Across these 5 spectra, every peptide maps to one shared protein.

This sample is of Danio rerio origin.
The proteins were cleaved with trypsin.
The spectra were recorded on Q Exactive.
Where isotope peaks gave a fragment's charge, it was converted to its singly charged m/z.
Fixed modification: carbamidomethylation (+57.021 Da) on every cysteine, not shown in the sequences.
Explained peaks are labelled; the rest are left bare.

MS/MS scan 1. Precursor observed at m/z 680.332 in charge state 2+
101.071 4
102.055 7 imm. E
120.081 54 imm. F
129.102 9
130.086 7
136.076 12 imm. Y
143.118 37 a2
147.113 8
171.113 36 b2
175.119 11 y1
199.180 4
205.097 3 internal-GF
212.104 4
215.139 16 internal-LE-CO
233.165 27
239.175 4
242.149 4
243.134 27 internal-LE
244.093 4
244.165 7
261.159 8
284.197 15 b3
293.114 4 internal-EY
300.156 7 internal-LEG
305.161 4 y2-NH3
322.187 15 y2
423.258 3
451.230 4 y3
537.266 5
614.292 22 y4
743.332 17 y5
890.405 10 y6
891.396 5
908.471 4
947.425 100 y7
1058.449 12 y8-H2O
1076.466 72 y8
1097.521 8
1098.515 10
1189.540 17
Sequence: GLLEGFEYEFR, probability 99%

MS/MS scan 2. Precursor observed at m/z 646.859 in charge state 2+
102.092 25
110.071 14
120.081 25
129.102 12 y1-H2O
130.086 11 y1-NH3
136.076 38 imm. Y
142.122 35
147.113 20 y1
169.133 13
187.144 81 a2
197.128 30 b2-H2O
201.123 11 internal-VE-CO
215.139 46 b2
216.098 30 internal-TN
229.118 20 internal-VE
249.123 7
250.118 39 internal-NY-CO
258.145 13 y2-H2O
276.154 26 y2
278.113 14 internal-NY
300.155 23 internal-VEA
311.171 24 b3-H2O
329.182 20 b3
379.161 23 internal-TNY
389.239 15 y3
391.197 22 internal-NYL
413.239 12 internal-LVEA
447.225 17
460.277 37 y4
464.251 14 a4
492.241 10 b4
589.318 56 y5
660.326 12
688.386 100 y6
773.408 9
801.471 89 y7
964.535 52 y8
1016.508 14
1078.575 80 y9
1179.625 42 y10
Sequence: ITNYLVEALEK, probability 99%

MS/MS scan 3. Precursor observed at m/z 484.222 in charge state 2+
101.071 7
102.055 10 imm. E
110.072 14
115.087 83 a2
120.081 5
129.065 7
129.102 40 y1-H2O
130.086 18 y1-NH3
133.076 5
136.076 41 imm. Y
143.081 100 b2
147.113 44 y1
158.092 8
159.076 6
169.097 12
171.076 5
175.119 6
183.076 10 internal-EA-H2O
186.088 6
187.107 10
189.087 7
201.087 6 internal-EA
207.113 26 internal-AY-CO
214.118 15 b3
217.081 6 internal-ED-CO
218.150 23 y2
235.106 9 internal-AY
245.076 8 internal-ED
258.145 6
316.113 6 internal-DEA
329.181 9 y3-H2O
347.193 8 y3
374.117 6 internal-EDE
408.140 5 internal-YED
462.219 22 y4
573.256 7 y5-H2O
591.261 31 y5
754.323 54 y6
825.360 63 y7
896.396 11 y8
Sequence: AAAYEDEAK, probability 99%

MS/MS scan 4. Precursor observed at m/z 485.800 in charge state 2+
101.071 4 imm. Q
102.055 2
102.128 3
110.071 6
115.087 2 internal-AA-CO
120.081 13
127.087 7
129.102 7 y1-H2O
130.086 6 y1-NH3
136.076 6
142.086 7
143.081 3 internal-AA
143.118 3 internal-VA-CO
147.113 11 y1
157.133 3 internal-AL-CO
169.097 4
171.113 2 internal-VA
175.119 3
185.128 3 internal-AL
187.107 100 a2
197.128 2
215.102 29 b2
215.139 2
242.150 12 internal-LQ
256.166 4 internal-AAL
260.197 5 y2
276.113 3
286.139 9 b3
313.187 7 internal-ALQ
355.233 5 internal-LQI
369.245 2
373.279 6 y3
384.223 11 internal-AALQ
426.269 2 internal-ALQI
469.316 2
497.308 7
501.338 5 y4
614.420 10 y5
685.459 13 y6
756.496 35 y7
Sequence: DVAALQILK, probability 99%

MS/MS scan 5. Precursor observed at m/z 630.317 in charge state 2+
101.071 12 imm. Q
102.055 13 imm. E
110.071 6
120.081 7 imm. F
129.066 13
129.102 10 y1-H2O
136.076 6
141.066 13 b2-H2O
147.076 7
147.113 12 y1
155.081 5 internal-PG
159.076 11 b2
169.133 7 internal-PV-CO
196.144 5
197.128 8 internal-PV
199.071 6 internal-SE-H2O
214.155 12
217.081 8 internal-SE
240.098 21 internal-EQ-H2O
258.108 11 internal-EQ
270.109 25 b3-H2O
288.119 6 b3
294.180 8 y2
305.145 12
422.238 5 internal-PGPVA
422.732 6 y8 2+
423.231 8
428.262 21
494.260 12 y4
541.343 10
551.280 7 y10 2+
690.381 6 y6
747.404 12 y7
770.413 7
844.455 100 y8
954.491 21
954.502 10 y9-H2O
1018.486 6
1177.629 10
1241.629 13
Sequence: ASEQPGPVAEFK, probability 99%

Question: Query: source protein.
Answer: Titin isoform X1 (ttn.2, A0AC58GHF7).